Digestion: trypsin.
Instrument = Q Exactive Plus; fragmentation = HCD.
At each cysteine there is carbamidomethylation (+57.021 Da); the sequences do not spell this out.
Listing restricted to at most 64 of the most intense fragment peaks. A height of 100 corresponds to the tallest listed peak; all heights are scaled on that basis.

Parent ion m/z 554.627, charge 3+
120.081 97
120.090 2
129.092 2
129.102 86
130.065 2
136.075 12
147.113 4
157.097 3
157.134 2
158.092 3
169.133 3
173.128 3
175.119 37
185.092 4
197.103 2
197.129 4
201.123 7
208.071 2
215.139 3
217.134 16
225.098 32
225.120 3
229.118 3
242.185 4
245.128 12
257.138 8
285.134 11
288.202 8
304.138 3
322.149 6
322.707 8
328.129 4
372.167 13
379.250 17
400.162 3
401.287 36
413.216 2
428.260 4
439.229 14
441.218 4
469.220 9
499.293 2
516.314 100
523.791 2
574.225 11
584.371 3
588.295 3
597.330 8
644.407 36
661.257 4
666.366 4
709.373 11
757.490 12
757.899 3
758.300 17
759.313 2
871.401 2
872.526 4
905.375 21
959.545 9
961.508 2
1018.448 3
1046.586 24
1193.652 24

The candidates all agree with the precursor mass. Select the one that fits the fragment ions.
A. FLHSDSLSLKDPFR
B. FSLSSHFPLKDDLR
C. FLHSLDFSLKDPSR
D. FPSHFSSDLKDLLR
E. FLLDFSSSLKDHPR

D. Matched b and y ions stand at 2 for A, 3 for B, 2 for C, 20 for D and 2 for E.

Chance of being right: 0.99
What each peak is:
immonium F: 120.081
int(PS-CO): 157.097
y(1)-NH3: 158.092
y(1): 175.119
int(PS): 185.092
int(SH-CO): 197.103
int(DL-CO): 201.123
a(2): 217.134
int(SH): 225.098
int(DL): 229.118
int(LK): 242.185
b(2): 245.128
int(HF-CO): 257.138
int(HF): 285.134
y(2): 288.202
int(PSH-H2O): 304.138
int(PSH): 322.149
y(5)^2: 322.707
int(SHF): 372.167
y(6)^2: 379.250
y(3): 401.287
b(4): 469.220
y(4)-NH3: 499.293
y(4): 516.314
y(9)^2: 523.791
y(10)^2: 597.330
y(5): 644.407
y(12)^2: 709.373
y(6): 757.490
y(13)^2: 757.899
y(7): 872.526
b(8): 905.375
y(8): 959.545
b(9): 1018.448
y(9): 1046.586
y(10): 1193.652